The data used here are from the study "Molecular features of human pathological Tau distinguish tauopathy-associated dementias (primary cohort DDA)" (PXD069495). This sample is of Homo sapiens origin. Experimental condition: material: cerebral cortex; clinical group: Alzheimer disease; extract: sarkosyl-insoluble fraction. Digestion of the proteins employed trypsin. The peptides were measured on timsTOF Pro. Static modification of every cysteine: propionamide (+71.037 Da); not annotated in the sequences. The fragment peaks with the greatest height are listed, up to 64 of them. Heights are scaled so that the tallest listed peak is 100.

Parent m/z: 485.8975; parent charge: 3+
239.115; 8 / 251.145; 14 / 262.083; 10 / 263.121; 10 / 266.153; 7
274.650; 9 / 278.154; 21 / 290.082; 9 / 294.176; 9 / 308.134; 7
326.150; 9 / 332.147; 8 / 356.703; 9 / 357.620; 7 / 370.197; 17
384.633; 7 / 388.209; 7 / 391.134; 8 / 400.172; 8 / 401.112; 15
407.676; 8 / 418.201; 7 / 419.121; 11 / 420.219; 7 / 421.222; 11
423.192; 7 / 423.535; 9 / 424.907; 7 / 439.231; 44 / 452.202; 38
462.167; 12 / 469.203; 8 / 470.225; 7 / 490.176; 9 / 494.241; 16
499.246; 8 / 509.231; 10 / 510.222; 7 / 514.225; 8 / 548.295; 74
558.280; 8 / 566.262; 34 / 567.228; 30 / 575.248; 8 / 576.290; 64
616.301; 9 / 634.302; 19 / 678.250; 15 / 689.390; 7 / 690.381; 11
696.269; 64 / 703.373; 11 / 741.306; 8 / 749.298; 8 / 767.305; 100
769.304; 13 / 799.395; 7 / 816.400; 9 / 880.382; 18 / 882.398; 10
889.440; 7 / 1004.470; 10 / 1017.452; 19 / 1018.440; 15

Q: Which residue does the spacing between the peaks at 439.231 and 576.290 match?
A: The gap amounts to 137.059; the matching residue is histidine (H) at residue mass 137.059.

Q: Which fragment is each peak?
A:
mz,ion
278.154,y2 +MK
452.202,y3 +C
567.228,y4 +D
696.269,y5 +E
767.305,y6 +A
880.382,y7 +L
1017.452,y8 +H
509.231,y8++
634.302,y10++ +HL
326.150,b3 +STH
439.231,b4 +L
576.290,b5 +H
889.440,b8 +LAE
1004.470,b9 +D
678.250,y5-H2O
749.298,y6-H2O
308.134,b3-H2O
421.222,b4-H2O
558.280,b5-H2O
548.295,a5
239.115,TH internal
290.082,DC internal
388.209,HLH internal
401.112,EDC-H2O internal
419.121,EDC internal

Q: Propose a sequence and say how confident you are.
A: STHLHLAEDCMK (confidence 99%)

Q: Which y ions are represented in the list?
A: y2, y3, y4, y5, y6, y7, y8 and y10.

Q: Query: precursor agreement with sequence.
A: m/z calculated: 485.8955. Resulting error: +4.2 ppm.

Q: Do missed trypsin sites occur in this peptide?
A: There are none.